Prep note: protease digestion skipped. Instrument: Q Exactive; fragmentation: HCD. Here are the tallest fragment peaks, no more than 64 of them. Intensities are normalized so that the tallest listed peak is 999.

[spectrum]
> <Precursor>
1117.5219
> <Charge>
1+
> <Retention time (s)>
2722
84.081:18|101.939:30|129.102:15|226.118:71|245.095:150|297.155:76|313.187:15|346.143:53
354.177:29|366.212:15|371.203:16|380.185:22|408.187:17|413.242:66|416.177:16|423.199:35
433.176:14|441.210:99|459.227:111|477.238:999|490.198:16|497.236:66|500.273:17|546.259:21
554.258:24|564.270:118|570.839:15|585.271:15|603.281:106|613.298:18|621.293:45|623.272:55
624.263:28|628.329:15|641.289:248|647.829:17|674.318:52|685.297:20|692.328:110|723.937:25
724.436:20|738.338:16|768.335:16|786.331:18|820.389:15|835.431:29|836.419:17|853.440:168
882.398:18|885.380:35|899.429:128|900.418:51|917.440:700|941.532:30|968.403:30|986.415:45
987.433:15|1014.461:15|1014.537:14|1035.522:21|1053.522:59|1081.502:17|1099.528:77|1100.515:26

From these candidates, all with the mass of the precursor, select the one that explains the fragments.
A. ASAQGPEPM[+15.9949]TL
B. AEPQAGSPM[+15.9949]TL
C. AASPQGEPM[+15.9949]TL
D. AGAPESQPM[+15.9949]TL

Answer: B
Count the b and y ions that match: 6 for A, 12 for B, 6 for C and 8 for D.

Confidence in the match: 99%
Assignments: 226.118 [PQ internal]; 245.095 [PM[+15.9949] internal]; 297.155 [PQA internal]; 346.143 [PM[+15.9949]T internal]; 354.177 [PQAG internal]; 380.185 [y3]; 413.242 [y4-CH4SO]; 433.176 [SPM[+15.9949]T internal]; 441.210 [PQAGS internal]; 459.227 [y4-H2O]; 477.238 [y4]; 497.236 [b5]; 500.273 [y5-CH4SO]; 546.259 [y5-H2O]; 554.258 [b6]; 564.270 [y5]; 603.281 [y6-H2O]; 613.298 [a7]; 621.293 [y6]; 624.263 [b7-NH3]; 628.329 [y7-CH4SO]; 641.289 [b7]; 674.318 [y7-H2O]; 692.328 [y7]; 738.338 [b8]; 820.389 [y8]; 853.440 [y9-CH4SO]; 885.380 [b9]; 899.429 [y9-H2O]; 900.418 [y9-NH3]; 917.440 [y9]; 1053.522 [parent-CH4SO]